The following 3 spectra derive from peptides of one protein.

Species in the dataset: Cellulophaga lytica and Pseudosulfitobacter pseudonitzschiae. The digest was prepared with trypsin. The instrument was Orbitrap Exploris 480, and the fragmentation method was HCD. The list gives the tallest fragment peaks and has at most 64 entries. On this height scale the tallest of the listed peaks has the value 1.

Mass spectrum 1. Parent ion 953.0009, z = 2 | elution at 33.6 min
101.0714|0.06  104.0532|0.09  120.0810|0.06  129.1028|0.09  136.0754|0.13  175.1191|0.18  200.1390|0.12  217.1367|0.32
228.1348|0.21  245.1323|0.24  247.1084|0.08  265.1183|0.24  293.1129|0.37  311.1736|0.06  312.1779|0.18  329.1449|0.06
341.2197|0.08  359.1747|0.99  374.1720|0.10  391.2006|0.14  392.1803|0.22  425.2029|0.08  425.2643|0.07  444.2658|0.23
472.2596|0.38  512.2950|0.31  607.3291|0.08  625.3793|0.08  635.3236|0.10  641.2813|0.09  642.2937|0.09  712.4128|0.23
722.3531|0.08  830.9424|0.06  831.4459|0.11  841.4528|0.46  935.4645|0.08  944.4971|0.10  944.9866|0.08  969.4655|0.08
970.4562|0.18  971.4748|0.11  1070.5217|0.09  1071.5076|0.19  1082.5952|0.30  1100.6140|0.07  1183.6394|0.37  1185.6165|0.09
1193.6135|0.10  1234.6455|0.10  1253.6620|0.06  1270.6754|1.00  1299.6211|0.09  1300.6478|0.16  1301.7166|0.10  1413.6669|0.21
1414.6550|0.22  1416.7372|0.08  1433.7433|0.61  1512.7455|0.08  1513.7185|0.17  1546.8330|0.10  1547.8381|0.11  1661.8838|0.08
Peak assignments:
mz,ion
175.1191,y1 +R
312.1779,y2 +H
425.2643,y3 +I
512.2950,y4 +S
625.3793,y5 +I
712.4128,y6 +S
841.4528,y7 +E
1082.5952,y9 +QI
1183.6394,y10 +T
1270.6754,y11 +S
1433.7433,y12 +Y
1546.8330,y13 +L
830.9424,y14^2+ +N
245.1323,b2 +MI
359.1747,b3 +N
472.2596,b4 +L
635.3236,b5 +Y
722.3531,b6 +S
1253.6620,y11-NH3
217.1367,a2
444.2658,a4
607.3291,a5
944.4971,precursor-NH3^2+
200.1390,internal-IN-CO
228.1348,internal-IN
341.2197,internal-INL
391.2006,internal-NLY
101.0714,imm(Q)
104.0532,imm(M)
136.0754,imm(Y)
831.4459,y14^2+ iso1
1547.8381,y13 iso1
Assignment: MINLYSTQIESISIHR, confident

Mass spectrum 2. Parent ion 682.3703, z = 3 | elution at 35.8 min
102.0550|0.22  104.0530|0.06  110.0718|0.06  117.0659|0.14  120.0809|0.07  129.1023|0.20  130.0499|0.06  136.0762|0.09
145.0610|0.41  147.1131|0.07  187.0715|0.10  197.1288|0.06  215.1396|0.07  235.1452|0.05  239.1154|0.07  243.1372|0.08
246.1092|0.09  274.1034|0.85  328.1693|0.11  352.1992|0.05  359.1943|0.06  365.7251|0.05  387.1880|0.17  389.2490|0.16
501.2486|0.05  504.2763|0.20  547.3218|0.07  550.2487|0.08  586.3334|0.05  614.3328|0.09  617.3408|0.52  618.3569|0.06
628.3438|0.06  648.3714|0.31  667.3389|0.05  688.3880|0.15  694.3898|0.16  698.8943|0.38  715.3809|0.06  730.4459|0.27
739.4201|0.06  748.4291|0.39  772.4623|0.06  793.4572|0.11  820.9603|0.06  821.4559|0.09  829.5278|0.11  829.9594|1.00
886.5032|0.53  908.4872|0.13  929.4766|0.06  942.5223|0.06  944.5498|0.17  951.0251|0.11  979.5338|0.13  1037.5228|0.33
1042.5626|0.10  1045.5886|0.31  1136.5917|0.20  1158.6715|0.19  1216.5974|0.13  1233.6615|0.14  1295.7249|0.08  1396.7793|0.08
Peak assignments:
mz,ion
147.1131,y1 +K
389.2490,y3 +NK
504.2763,y4 +D
730.4459,y6 +LL
365.7251,y6^2+
944.5498,y8 +DV
1045.5886,y9 +T
1158.6715,y10 +L
1295.7249,y11 +H
648.3714,y11^2+
1396.7793,y12 +T
698.8943,y12^2+
748.4291,y13^2+ +V
829.9594,y14^2+ +Y
886.5032,y15^2+ +L
951.0251,y16^2+ +E
979.5338,y17^2+ +G
145.0610,b2 +SG
274.1034,b3 +E
387.1880,b4 +L
550.2487,b5 +Y
1216.5974,b11
129.1023,y1-H2O
739.4201,y13-H2O^2+
820.9603,y14-H2O^2+
821.4559,y14-NH3^2+
117.0659,a2
246.1092,a3
359.1943,a4
187.0715,internal-GE
197.1288,internal-LT-H2O
215.1396,internal-LT
239.1154,internal-TH
352.1992,internal-THL
501.2486,internal-YVTH
102.0550,imm(E)
110.0718,imm(H)
136.0762,imm(Y)
Assignment: SGELYVTHLTDVLLDNKK, confident

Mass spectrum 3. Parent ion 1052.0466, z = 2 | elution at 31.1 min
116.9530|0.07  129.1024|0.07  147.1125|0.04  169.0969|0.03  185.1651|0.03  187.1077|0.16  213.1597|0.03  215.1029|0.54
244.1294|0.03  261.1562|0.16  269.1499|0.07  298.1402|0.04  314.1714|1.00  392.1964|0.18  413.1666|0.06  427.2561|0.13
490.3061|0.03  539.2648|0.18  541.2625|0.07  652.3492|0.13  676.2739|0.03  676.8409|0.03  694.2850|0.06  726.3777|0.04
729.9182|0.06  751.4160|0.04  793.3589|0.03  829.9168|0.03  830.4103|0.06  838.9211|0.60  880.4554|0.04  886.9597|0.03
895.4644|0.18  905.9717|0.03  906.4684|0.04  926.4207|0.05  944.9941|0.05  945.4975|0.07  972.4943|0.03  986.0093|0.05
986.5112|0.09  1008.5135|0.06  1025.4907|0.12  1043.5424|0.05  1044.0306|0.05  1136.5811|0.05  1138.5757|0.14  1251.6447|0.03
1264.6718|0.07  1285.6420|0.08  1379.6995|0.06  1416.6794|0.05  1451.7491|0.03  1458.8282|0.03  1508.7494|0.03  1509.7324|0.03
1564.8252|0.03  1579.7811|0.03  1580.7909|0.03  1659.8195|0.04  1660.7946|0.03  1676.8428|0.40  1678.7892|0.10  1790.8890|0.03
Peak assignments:
mz,ion
147.1125,y1 +K
261.1562,y2 +N
392.1964,y3 +M
539.2648,y4 +F
652.3492,y5 +L
751.4160,y6 +V
880.4554,y7 +E
1008.5135,y8 +Q
1136.5811,y9 +Q
1264.6718,y10 +K
1379.6995,y11 +D
1508.7494,y12 +E
1579.7811,y13 +A
1676.8428,y14 +P
838.9211,y14^2+
895.4644,y15^2+ +L
944.9941,y16^2+ +V
215.1029,b2 +DV
314.1714,b3 +V
427.2561,b4 +L
676.8409,b12^2+
1451.7491,b13 +V
726.3777,b13^2+
1564.8252,b14 +L
129.1024,y1-H2O
244.1294,y2-NH3
1659.8195,y14-NH3
829.9168,y14-H2O^2+
830.4103,y14-NH3^2+
886.9597,y15-NH3^2+
986.0093,y17-NH3^2+
187.1077,a2
1043.5424,precursor-NH3^2+
169.0969,internal-PA
185.1651,internal-VL-CO
213.1597,internal-VL
298.1402,internal-PAE
413.1666,internal-PAED
541.2625,internal-PAEDK
945.4975,y16^2+ iso1
986.5112,y17-NH3^2+ iso1
1580.7909,y13 iso1
Assignment: DVVLPAEDKQQEVLFMNK, confident

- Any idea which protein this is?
  37kDa nucleoid-associated protein (Celly_0091, F0RFW6, Cellulophaga lytica).

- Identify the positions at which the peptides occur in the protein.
  MINLYSTQIESISIHR (1-16), SGELYVTHLTDVLLDNKK (108-125), DVVLPAEDKQQEVLFMNK (223-240).

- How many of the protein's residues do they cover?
  15%, that is 52 of 352 residues.